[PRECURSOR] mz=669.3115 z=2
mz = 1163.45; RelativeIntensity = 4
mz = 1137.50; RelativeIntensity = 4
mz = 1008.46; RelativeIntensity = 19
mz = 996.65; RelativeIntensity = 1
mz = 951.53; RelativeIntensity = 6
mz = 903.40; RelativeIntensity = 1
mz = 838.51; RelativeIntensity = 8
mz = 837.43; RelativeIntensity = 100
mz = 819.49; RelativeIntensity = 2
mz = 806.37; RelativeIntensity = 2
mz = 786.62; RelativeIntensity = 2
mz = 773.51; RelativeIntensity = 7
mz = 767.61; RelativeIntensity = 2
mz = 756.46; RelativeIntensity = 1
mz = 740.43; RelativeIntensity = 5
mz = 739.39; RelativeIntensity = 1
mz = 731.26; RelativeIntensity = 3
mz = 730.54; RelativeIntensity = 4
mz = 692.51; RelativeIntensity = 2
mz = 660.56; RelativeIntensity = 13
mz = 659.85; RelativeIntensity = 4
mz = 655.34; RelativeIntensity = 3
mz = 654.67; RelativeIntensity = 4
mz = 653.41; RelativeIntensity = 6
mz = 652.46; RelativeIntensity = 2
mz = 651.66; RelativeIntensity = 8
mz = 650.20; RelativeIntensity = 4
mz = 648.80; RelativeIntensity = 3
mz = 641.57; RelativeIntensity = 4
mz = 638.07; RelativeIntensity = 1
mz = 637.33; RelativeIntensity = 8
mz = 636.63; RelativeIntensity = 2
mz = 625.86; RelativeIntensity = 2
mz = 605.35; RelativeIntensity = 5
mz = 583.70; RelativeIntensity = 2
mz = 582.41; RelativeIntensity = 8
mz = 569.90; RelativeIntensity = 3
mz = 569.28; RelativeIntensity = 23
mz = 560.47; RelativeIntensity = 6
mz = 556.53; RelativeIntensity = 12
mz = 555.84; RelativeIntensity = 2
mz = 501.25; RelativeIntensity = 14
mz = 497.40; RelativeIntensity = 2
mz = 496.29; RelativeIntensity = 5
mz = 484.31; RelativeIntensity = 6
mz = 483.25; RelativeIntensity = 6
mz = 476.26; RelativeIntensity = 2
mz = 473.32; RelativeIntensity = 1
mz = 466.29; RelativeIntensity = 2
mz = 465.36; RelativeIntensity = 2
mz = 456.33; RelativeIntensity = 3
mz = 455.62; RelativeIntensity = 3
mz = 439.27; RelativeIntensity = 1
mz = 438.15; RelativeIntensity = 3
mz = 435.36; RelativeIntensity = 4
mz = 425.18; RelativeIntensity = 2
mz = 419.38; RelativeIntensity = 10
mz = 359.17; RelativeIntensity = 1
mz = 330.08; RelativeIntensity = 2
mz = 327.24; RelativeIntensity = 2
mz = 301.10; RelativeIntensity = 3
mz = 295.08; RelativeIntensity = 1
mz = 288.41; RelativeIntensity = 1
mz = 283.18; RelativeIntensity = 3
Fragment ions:
mz,ion
837.43,y7
569.28,y10 2+
1008.46,y9
501.25,b5
660.56,precursor-H2O 2+
419.38,y7 2+
838.51,y7 M+1
582.41,y4
484.31,b5-NH3
483.25,b5-H2O
653.41,y5
951.53,y8
740.43,y6
1163.45,b11
1137.50,y10
435.36,y3
476.26,y8 2+
819.49,y7-H2O
First choice: SIEGNPSAM(ox)M(ox)IR [0.99]
Modified residues: oxidation on M9 and oxidation on M10
Calculated monoisotopic mass: 1336.6115 Da
Share of listed intensity explained: 64%
Cleavages seen: 9 of 11

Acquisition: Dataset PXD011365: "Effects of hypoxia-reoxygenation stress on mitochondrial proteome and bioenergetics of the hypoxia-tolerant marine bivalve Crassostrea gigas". The sample is from Magallana gigas. Sample details: material: gill mitochondria. Digestion enzyme: trypsin. Frag. method: CID. Fragments were measured at unit resolution, so match them within 0.5 m/z.